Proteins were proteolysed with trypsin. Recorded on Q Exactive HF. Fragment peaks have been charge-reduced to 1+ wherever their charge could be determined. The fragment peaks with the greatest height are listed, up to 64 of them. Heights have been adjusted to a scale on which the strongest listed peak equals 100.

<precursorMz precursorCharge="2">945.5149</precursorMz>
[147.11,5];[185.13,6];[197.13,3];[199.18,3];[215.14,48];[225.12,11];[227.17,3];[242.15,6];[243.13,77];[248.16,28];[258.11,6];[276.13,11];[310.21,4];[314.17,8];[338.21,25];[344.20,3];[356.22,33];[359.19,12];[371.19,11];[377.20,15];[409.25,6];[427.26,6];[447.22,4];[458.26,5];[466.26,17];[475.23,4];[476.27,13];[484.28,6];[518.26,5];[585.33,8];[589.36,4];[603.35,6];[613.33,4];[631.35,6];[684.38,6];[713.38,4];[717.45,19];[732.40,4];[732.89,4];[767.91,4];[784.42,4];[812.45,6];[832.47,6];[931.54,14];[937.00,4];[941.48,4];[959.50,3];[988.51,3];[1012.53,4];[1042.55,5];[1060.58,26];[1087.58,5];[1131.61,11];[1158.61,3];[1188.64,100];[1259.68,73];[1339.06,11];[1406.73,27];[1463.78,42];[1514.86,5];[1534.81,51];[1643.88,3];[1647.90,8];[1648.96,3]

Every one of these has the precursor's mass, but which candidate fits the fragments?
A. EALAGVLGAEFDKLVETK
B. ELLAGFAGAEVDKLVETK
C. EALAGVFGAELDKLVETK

ELLAGFAGAEVDKLVETK, choice B.

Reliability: 99%
Peaks accounted for: y(11) 1188.64, b(2) 243.13, y(12) 1259.68, y(15) 1534.81, a(2) 215.14, y(14) 1463.78, b(3) 356.22, y(2) 248.16, y(13) 1406.73, y(9) 1060.58, b(3)-18 338.21, y(6) 717.45, b(5)-18 466.26, y(3) 377.20, y(8) 931.54, y(4) 476.27, y(3)-18 359.19, int. AGF 276.13, y(10) 1131.61, b(2)-18 225.12, y(16) 1647.90, int. LA 185.13, int. GAE 258.11, b(9)-18 812.45, b(6) 631.35, a(6) 603.35, b(4)-18 409.25, b(4) 427.26, y(7) 832.47, b(7)-18 684.38, b(5) 484.28, int. LAG 242.15, y(1) 147.11, y(4)-18 458.26, y(5) 589.36, y(15)^2 767.91, b(6)-18 613.33, b(10)-18 941.48, prec-17^2 937.00, y(14)^2 732.40, b(10) 959.50, int. LL 227.17, int. LL-28 199.18